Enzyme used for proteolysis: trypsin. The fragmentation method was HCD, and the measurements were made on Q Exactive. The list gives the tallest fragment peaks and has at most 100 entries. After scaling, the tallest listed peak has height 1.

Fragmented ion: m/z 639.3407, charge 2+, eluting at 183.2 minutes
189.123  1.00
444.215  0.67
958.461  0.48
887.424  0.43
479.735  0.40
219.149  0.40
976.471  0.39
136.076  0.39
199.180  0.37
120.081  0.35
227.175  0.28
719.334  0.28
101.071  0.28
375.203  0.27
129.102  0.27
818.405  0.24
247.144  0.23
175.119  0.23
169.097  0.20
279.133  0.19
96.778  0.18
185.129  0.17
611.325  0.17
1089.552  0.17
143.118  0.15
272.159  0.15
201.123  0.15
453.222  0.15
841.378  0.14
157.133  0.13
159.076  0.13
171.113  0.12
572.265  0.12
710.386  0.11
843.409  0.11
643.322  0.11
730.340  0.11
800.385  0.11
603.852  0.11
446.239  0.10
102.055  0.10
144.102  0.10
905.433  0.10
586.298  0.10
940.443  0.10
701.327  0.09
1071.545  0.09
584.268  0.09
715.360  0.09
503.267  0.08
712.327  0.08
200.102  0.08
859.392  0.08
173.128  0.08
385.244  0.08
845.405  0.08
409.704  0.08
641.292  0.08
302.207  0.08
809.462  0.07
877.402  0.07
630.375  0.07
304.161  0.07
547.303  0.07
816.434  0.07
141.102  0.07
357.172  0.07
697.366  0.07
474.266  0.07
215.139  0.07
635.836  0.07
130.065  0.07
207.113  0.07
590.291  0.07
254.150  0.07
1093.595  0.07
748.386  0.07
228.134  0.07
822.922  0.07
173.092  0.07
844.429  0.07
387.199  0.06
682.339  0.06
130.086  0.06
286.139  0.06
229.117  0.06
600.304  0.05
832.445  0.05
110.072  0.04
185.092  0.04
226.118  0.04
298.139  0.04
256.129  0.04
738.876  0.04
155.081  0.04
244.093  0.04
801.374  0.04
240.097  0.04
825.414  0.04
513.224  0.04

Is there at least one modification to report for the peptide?
No modifications to list.

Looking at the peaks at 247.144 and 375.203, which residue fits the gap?
Between the peaks lies a gap of 128.059, matching glutamine (Q), for which the residue mass is 128.059.

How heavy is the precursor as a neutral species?
1276.667 Da, the result of (m/z minus 1.00728) times 2.

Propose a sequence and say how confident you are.
- FVQAGSEVSALLG (secure)

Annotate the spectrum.
immonium Q at 101.071 | immonium E at 102.055 | immonium F at 120.081 | y2-H2O at 171.113 | y2 at 189.123 | a2 at 219.149 | b2 at 247.144 | internal-SAL-H2O at 254.150 | internal-SAL at 272.159 | y3 at 302.207 | b3 at 375.203 | internal-SALL at 385.244 | b4 at 446.239 | b5 at 503.267 | b6 at 590.291 | b7-H2O at 701.327 | b7 at 719.334 | b8-H2O at 800.385 | b8-NH3 at 801.374 | b8 at 818.405 | y9 at 832.445 | b9-H2O at 887.424 | b9 at 905.433 | b10-H2O at 958.461 | b10 at 976.471 | b11-H2O at 1071.545 | b11 at 1089.552

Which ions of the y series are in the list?
y2, y3 and y9.

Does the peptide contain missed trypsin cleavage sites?
None.

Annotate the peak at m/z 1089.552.
m/z: 1089.552 | Ion: b11 | Description: the first 11 residues (FVQAGSEVSAL), charge 1+

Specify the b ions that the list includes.
b2, b3, b4, b5, b6, b7, b8, b9, b10 and b11.